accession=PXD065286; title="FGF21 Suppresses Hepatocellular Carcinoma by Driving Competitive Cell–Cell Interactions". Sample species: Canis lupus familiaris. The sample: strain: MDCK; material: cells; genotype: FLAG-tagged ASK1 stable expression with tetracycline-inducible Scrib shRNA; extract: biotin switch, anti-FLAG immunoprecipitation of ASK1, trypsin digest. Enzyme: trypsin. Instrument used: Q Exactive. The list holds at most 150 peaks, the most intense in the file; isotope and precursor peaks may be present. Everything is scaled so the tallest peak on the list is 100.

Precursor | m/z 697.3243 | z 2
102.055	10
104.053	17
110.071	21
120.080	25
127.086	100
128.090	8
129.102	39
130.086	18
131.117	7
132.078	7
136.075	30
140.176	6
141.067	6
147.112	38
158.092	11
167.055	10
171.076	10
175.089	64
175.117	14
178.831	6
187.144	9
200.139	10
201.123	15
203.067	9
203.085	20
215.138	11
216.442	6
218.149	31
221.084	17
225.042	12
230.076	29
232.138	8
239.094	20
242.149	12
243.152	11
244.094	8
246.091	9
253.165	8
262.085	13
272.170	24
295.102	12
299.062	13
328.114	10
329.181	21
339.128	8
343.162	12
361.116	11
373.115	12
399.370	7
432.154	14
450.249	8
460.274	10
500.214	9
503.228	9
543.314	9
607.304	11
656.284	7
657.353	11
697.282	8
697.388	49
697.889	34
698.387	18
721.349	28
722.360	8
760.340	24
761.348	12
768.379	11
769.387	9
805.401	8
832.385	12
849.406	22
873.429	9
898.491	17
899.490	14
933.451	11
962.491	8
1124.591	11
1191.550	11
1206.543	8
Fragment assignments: {"147.112": "y1", "218.149": "y2", "460.274": "y4", "607.304": "y5", "721.349": "y6", "849.406": "y7", "962.491": "y8", "1191.550": "y10", "203.085": "b2", "432.154": "b4", "129.102": "y1-18", "130.086": "y1-17", "200.139": "y2-18", "201.123": "y2-17", "329.181": "y3-18", "543.314": "y5-64", "657.353": "y6-64", "832.385": "y7-17", "898.491": "y8-64", "175.089": "a2", "361.116": "MND internal", "503.228": "LQNM(ox) internal", "102.055": "imm. E", "104.053": "imm. M", "899.490": "y8-64 iso1"}
Leading candidate: AMNDLQNM(ox)LEAK (confident)
Calculated mass: 1392.6377 Da
Intensity explained: 37%
From protein: Golgin A3 (GOLGA3, A0A8C0PBI3)
Position in protein: 473-484
Taxon: Canis lupus
Precursor neutral mass: 1392.634 Da
Order not shown by the fragments: A1-M2, N3-D4, L9-E10